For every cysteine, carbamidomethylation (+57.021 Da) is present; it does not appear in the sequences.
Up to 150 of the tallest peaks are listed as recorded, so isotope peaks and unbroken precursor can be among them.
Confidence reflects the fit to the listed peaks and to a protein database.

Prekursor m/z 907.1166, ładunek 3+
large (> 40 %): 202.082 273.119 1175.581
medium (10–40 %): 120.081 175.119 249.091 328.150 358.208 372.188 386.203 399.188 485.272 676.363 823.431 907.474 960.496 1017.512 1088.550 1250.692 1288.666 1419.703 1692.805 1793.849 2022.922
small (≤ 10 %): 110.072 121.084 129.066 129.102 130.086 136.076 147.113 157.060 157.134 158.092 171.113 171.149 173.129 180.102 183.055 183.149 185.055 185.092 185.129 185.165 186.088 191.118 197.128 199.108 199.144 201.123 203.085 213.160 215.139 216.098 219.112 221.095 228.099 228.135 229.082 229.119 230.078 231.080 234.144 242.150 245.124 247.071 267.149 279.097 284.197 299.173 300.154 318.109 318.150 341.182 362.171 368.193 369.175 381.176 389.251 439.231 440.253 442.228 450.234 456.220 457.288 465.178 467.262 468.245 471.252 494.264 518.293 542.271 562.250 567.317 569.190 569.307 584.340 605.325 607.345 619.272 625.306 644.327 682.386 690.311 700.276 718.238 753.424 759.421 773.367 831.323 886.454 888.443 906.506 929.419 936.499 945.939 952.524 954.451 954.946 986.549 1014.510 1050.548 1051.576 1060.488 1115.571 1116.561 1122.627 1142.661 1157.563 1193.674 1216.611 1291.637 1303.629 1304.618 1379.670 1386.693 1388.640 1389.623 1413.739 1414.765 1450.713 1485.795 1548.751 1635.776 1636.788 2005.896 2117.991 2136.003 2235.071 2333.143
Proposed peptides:
1. SNAIVVLDNTGSEMISAGHFASETIR: almost certain
Modified residues: none
Elemental formula: C115H187N33O41S
Calculated monoisotopic mass: 2718.3283 Da
Bond coverage: 23 of 25
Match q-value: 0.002
Neutral mass: 2718.328 Da
Residues the ladder does not order: S1-N2, T24-I25
Fragment matches: 273.119: b3, 1175.581: y11, 202.082: b2, 1017.512: y9, 823.431: y7, 386.203: b4, 1288.666: y12, 120.081: Imm-F, 1088.550: y10, 1692.805: y16, 1419.703: y13, 175.119: y1, 485.272: b5, 358.208: a4, 676.363: y6, 960.496: y8, 2022.922: y19, 1793.849: y17, 2136.003: y20, 605.325: y5, 2235.071: y21, 468.245: b5-17, 213.160: int IV, 1157.563: y11-18, 1548.751: y14, 199.144: int VV, 369.175: b4-17, 1635.776: y15, 299.173: int NAI, 389.251: y3, 171.149: int VV-28, 185.165: int IV-28, 157.134: int AI-28, 185.129: int AI, 368.193: b4-18, 284.197: int AIV, 201.123: int IS, 2117.991: y20-18, 954.946: y18^2 isotope, 110.072: Imm-H, 203.085: b2 isotope, 216.098: int NT, 954.451: y18^2, 185.055: b2-17, 467.262: b5-18, 2005.896: y19-17, 197.128: int TI-18, 584.340: b6, 1636.788: y15 isotope, 215.139: int TI, 229.119: int LD, 567.317: b6-17, 186.088: int NA, 129.066: int AG, 158.092: y1-17, 173.129: int IS-28, 230.078: int DN, 219.112: int FA, 245.124: a3, 121.084: Imm-F isotope, 191.118: int FA-28, 518.293: y4, 945.939: y18-17^2, 442.228: int VLDN

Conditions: Species in the dataset: Spodoptera frugiperda and Trichoplusia ni. Sample details: strain: Sf21; material: cells; extract: tryptic peptides, high pH reversed-phase prefractionated; method: MaxQuant Andromeda peak list, HCD FTMS. Peptides were generated by digestion with trypsin. Fragments with a clear isotope pattern were recalculated as singly charged ions.